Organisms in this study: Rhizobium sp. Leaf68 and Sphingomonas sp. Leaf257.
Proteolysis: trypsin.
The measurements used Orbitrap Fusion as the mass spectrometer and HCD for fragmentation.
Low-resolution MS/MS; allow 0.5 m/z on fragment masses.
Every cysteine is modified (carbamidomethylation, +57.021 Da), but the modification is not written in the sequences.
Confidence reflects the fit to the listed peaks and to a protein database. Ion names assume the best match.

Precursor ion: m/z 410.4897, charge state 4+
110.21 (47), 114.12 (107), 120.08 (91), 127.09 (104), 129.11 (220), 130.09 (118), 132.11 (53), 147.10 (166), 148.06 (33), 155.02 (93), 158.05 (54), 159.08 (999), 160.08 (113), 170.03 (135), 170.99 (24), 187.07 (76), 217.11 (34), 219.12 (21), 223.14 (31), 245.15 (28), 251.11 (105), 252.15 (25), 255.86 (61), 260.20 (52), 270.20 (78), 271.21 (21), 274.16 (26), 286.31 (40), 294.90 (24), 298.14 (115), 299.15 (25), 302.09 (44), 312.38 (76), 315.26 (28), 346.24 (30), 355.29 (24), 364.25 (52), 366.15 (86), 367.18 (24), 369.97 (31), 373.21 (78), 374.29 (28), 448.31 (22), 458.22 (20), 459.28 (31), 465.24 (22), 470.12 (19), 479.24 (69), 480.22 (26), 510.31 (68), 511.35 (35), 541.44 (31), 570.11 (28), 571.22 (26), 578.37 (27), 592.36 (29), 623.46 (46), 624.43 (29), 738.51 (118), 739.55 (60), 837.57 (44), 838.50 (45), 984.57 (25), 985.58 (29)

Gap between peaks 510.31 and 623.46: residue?
The interval measures 113.15 and matches leucine or isoleucine (L/I), residue mass 113.08.

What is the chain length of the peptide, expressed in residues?
Number of residues: 14.

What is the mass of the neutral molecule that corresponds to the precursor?
1637.930 Da, obtained as 4 × (m/z − 1.00728).

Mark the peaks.
147.10 y1 +K
260.20 y2 +L
510.31 y4 +HL
623.46 y5 +L
738.51 y6 +D
837.57 y7 +V
984.57 y8 +F
251.11 b4(2+)
129.11 y1-H2O
170.03 b2-NH3
120.08 immonium F
159.08 immonium W
739.55 y6 iso1

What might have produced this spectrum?
SVWKGPFVDLHLLK
Estimated confidence: 99%

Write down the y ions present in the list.
y1, y2, y4, y5, y6, y7 and y8.

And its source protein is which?
30S ribosomal protein S19 (rpsS, A0ABU5LV97, Sphingomonas sanguinis), residues 4 to 17; it is shared, with other genes numbering 1.